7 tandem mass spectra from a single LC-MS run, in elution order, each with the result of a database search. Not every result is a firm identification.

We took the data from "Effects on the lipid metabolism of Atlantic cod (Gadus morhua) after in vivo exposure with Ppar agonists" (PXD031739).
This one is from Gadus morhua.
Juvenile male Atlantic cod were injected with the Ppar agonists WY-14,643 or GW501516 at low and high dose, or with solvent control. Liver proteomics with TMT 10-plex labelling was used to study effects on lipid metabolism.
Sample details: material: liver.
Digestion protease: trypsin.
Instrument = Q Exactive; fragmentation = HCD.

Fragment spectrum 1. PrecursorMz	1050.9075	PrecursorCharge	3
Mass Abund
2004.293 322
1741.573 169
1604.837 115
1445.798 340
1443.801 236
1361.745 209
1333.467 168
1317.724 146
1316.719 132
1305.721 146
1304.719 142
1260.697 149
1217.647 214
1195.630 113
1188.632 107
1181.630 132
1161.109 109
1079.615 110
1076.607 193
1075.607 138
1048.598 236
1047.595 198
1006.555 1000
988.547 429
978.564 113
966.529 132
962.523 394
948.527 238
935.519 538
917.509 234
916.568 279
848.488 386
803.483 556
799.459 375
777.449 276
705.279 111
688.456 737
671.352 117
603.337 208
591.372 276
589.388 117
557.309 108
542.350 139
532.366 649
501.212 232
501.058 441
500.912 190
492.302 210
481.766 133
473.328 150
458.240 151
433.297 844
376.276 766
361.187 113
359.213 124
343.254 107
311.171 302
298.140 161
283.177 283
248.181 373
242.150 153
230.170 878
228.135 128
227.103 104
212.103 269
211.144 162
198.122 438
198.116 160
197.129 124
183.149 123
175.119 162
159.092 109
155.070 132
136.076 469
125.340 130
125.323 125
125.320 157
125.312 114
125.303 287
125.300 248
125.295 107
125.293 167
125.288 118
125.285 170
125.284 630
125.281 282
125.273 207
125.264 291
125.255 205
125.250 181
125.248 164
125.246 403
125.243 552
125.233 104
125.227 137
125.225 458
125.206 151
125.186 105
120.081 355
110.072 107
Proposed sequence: [TMT6plex]-LMEPVYLVEIQC[Carbamidomethyl]PEAVVGGIYGVLNR as its M+3 isotope (confidence 90%)
Molecular formula: C140[13C]4H232N33[15N]O40S2; Bonds covered: 9 of 25
Peaks accounted for:
136.076	imm(Y)
175.119	y(1)
230.170	whole tag
343.254	b(1)
603.337	b(3)
799.459	b(5)
948.527	y(9)
962.523	b(6)
1047.595	y(10)
1048.598	y(10) iso1
1075.607	b(7)
1076.607	b(7) iso1
1443.801	y(14)

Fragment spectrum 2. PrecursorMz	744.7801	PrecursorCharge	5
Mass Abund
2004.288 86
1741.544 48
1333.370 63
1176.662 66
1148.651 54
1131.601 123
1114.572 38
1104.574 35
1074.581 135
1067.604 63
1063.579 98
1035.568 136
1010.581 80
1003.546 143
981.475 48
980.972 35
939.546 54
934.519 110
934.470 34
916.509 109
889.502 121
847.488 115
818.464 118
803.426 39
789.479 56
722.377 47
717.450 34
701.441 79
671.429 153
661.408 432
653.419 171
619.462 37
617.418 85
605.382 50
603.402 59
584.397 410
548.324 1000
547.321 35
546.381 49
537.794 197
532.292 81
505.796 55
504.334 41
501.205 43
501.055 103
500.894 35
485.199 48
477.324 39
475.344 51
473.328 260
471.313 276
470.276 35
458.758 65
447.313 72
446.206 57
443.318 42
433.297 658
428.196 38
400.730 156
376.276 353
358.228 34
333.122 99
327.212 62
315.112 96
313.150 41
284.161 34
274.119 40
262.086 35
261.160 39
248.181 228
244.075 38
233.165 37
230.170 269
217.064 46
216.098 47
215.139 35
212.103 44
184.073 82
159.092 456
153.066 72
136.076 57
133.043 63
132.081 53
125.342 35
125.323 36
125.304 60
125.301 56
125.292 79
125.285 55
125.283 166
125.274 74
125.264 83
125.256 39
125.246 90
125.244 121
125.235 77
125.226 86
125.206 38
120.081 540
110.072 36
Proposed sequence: [TMT6plex]-AGILSM[Oxidation]ANAGPNTN[Deamidated]GSQFFIC[Carbamidomethyl]TAITSWLDGK[TMT6plex] as its M+2 isotope (confidence 80%); alternatively another sequence or form (confidence 20%)
Peaks accounted for:
120.081	imm(F)
133.043	imm(C(cam))
159.092	imm(W)
212.103	PN internal
215.139	IT internal
216.098	NT internal
230.170	whole tag
233.165	FI-CO internal
244.075	C[Carbamidomethyl]T-H2O internal
261.160	FI internal
262.086	C[Carbamidomethyl]T internal
274.119	IC[Carbamidomethyl] internal
313.150	PNT internal
333.122	M[Oxidation]AN internal
358.228	b(2)
376.276	y(1)
433.297	y(2)
443.318	a(3)
446.206	IC[Carbamidomethyl]TA internal
458.758	y(6)-H2O^2+
471.313	b(3)
485.199	PNTN[Deamidated]G internal
548.324	y(3)
584.397	b(4)
653.419	b(5)-H2O
661.408	y(4)
671.429	b(5)
818.464	b(6)
847.488	y(5)
889.502	b(7)
916.509	y(6)-H2O
934.519	y(6)
939.546	b(8)-CH4SO
1003.546	b(8)
1010.581	b(9)-CH4SO
1035.568	y(7)
1067.604	b(10)-CH4SO
1074.581	b(9)
1114.572	b(10)-NH3
1131.601	b(10)
1148.651	y(8)

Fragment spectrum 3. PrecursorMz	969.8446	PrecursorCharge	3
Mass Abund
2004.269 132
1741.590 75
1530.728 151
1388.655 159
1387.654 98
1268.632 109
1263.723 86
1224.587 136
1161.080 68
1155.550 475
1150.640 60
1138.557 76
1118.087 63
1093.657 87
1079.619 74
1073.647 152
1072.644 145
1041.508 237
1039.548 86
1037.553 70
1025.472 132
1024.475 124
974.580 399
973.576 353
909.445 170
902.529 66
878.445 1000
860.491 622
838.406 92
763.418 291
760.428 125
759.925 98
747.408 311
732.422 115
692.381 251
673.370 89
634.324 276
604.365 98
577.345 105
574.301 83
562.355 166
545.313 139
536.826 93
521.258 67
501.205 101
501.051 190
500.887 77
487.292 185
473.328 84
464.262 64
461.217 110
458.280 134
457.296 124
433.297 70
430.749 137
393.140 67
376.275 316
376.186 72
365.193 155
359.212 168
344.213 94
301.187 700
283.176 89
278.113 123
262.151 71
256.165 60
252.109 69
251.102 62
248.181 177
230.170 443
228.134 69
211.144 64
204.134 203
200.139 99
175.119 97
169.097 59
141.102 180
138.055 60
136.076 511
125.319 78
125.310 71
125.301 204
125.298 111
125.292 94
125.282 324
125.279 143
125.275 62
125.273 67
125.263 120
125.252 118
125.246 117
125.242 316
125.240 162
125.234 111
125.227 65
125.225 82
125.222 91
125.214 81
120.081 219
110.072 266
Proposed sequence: [TMT6plex]-TTSDLLLVMSNLYSLDAGSLTMSSR as its M+3 isotope (confidence 80%); alternatively [TMT6plex]-TTSDLLLVMSN[Deamidated]LYSLDAGSLTMSSR as its M+2 isotope (confidence 5%)
Peaks accounted for for the first candidate:
136.076	imm(Y)
175.119	y(1)
230.170	whole tag
262.151	y(2)
634.324	b(4)
747.408	b(5)
838.406	y(8)
860.491	b(6)
909.445	y(9)
973.576	b(7)
974.580	b(7) iso1
1024.475	y(10)
1025.472	y(10) iso1
1072.644	b(8)
1073.647	b(8) iso1
1224.587	y(12)
1387.654	y(13)
1388.655	y(13) iso1

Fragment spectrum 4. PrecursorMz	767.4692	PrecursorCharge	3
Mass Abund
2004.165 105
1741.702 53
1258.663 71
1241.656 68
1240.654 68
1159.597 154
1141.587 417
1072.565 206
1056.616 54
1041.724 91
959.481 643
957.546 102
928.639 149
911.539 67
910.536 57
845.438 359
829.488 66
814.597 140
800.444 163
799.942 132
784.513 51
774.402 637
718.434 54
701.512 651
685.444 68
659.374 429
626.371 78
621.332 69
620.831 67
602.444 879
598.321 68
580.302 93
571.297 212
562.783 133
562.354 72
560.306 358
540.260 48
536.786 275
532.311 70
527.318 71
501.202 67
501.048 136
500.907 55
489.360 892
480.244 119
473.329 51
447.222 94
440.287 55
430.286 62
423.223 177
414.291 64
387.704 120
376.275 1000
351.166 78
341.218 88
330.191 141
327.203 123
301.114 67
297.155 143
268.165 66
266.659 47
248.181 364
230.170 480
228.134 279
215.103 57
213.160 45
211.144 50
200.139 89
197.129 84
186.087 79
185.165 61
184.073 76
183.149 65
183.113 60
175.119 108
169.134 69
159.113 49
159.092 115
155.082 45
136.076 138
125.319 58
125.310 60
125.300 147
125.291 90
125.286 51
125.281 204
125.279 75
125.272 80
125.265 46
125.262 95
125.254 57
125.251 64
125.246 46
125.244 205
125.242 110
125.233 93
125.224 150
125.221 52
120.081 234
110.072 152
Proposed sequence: [TMT6plex]-GC[Carbamidomethyl]IVDANLSVLNLVIIK[TMT6plex] as its M+1 isotope (confidence 99%)
Molecular formula: C98[13C]8H185N23[15N]2O28S; Bonds covered: 15 of 16
Peaks accounted for:
185.165	IV-CO internal
186.087	AN internal
200.139	NL-CO internal
213.160	IV internal
215.103	VD internal
228.134	NL internal
230.170	whole tag
301.114	DAN internal
327.203	VLN internal
341.218	LNL internal
376.275	y(1)
440.287	VLNL internal
447.222	b(2)
489.360	y(2)
532.311	a(3)
560.306	b(3)
602.444	y(3)
659.374	b(4)
701.512	y(4)
774.402	b(5)
814.597	y(5)
845.438	b(6)
928.639	y(6)
959.481	b(7)
1041.724	y(7)
1072.565	b(8)
1141.587	b(9)-H2O
1159.597	b(9)
1240.654	b(10)-H2O
1241.656	b(10)-H2O iso1
1258.663	b(10)

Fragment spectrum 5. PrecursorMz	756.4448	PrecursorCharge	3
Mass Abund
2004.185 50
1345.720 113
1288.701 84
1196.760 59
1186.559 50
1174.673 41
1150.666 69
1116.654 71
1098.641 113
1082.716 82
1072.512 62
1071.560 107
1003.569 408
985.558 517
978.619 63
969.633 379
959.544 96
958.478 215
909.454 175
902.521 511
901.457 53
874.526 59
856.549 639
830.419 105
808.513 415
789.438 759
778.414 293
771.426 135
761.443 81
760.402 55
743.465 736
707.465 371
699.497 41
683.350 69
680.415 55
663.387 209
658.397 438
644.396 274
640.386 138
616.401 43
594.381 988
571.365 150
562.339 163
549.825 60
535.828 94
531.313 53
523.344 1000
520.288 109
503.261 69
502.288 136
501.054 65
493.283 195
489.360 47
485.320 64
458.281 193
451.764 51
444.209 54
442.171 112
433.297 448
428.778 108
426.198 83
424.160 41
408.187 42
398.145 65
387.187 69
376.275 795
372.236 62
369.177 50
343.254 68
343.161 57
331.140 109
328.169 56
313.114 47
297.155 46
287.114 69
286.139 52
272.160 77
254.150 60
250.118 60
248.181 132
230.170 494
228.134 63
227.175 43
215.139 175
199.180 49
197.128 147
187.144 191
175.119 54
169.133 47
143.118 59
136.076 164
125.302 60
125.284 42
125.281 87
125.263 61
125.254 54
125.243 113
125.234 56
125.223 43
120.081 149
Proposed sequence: [TMT6plex]-IDLSMLTIGDGLTLAFK[TMT6plex] as its M+1 isotope (confidence 99%)
Molecular formula: C98[13C]8H178N20[15N]2O29S; Bonds covered: 15 of 16
Peaks accounted for:
120.081	imm(F)
187.144	LT-CO internal
197.128	LT-H2O internal
215.139	LT internal
230.170	whole tag
254.150	TIG-H2O internal
272.160	TIG internal
286.139	IGD internal
343.161	IGDG internal
343.254	b(1)
376.275	y(1)
387.187	TIGD internal
458.281	b(2)
523.344	y(2)
571.365	b(3)
594.381	y(3)
640.386	b(4)-H2O
658.397	b(4)
707.465	y(4)
761.443	a(5)
771.426	b(5)-H2O
789.438	b(5)
808.513	y(5)
874.526	a(6)
902.521	b(6)
978.619	y(7)
985.558	b(7)-H2O
1003.569	b(7)
1098.641	b(8)-H2O
1116.654	b(8)
1150.666	y(9)
1288.701	b(10)
1345.720	b(11)

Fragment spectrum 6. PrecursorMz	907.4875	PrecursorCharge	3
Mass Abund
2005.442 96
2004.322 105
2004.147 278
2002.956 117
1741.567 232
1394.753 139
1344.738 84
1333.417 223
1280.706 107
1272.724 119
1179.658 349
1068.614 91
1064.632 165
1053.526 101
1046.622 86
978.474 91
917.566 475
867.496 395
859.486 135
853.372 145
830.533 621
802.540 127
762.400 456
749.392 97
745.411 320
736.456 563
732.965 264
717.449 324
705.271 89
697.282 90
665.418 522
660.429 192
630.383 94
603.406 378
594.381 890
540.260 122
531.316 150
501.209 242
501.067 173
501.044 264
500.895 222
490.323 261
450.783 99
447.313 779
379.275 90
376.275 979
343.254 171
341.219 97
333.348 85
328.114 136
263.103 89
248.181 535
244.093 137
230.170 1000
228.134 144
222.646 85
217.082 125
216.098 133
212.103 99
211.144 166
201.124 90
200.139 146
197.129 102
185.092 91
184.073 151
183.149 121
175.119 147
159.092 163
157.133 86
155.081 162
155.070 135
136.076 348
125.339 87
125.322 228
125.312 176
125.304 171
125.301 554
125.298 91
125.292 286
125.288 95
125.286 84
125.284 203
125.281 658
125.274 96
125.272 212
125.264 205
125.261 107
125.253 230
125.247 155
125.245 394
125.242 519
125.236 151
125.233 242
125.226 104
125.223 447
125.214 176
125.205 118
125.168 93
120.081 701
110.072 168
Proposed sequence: [TMT6plex]-LFIGGLSFDTNEESLMAAFAK[TMT6plex] as its M+1 isotope (confidence 99%)
Molecular formula: C119[13C]8H197N25[15N]2O36S; Bonds covered: 17 of 20
Peaks accounted for:
120.081	imm(F)
228.134	IGG internal
230.170	whole tag
341.219	IGGL internal
343.254	b(1)
376.275	y(1)
447.313	y(2)
490.323	b(2)
594.381	y(3)
603.406	b(3)
660.429	b(4)
665.418	y(4)
717.449	b(5)
736.456	y(5)
802.540	a(6)
830.533	b(6)
867.496	y(6)
917.566	b(7)
1046.622	b(8)-H2O
1064.632	b(8)
1179.658	b(9)
1280.706	b(10)
1394.753	b(11)

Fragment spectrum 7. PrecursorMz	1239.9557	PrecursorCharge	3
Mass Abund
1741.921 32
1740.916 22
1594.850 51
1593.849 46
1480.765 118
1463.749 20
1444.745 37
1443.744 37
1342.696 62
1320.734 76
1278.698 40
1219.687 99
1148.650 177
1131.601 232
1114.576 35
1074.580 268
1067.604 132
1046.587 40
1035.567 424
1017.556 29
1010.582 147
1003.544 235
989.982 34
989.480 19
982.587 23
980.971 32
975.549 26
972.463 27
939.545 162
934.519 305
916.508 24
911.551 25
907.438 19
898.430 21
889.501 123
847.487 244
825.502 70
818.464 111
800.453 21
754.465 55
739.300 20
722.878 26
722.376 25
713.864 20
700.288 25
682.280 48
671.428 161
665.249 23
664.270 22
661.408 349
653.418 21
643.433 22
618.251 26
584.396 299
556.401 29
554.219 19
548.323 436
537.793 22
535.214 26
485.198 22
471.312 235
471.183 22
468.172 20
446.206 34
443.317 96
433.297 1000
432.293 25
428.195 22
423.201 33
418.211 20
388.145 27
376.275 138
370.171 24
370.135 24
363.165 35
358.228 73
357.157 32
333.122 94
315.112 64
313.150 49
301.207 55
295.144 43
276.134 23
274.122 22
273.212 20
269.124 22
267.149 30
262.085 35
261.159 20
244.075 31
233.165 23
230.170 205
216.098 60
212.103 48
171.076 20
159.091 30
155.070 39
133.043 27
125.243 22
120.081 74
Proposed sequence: [TMT6plex]-AGILSM[Oxidation]ANAGPNTN[Deamidated]GSQFFIC[Carbamidomethyl]TAITSWLDGK[TMT6plex] (confidence 85%); alternatively another sequence or form (confidence 15%)
Molecular formula: C158[13C]8H259N39[15N]2O51S2; Bonds covered: 25 of 30
Peaks accounted for:
120.081	imm(F)
133.043	imm(C(cam))
159.091	imm(W)
212.103	PN internal
216.098	NT internal
230.170	whole tag
233.165	FI-CO internal
244.075	C[Carbamidomethyl]T-H2O internal
261.159	FI internal
262.085	C[Carbamidomethyl]T internal
267.149	FF-CO internal
269.124	GPN internal
273.212	a(1)
274.122	IC[Carbamidomethyl] internal
276.134	QF internal
295.144	FF internal
301.207	b(1)
313.150	PNT internal
333.122	M[Oxidation]AN internal
358.228	b(2)
363.165	SQF internal
370.171	GPNT internal
376.275	y(1)
388.145	NTN[Deamidated]G internal
423.201	QFF internal
433.297	y(2)
443.317	a(3)
446.206	IC[Carbamidomethyl]TA internal
471.312	b(3)
485.198	PNTN[Deamidated]G internal
548.323	y(3)
556.401	a(4)
584.396	b(4)
643.433	a(5)
653.418	b(5)-H2O
661.408	y(4)
671.428	b(5)
754.465	b(6)-CH4SO
800.453	b(6)-H2O
818.464	b(6)
825.502	b(7)-CH4SO
847.487	y(5)
889.501	b(7)
916.508	y(6)-H2O
934.519	y(6)
939.545	b(8)-CH4SO
975.549	a(8)
1003.544	b(8)
1010.582	b(9)-CH4SO
1017.556	y(7)-H2O
1035.567	y(7)
1046.587	a(9)
1067.604	b(10)-CH4SO
1074.580	b(9)
1114.576	b(10)-NH3
1131.601	b(10)
1148.650	y(8)
1219.687	y(9)
1278.698	b(12)-CH4SO
1320.734	y(10)
1342.696	b(12)
1443.744	b(13)
1444.745	b(13) iso1
1463.749	y(11)-NH3
1480.765	y(11)
1593.849	y(12)
1594.850	y(12) iso1
1740.916	y(13)
1741.921	y(13) iso1